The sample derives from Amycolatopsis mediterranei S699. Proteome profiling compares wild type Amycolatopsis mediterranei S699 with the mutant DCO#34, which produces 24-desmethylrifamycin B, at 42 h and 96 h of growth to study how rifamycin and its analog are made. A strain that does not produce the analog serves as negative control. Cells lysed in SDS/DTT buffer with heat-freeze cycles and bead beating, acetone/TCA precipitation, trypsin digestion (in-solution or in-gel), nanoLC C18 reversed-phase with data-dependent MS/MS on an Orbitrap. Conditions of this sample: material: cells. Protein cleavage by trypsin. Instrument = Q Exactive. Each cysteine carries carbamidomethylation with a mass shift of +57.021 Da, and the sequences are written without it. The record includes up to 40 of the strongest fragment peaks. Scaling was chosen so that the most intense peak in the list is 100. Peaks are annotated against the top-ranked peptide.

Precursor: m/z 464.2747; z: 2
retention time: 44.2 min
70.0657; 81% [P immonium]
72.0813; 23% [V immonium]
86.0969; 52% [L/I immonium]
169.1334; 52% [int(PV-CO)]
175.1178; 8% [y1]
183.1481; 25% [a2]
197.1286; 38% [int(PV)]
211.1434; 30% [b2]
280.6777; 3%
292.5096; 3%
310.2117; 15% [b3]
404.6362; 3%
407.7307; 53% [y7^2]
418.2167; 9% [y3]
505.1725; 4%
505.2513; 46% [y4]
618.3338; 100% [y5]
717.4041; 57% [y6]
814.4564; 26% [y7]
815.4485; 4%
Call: LPVLSGWR
Confidence: 99%
Alternative assignments: none found
Modifications: none
Molecular formula: C44H70N12O10
Backbone bonds with an ion: 6 of 7
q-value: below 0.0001
Organism: Amycolatopsis mediterranei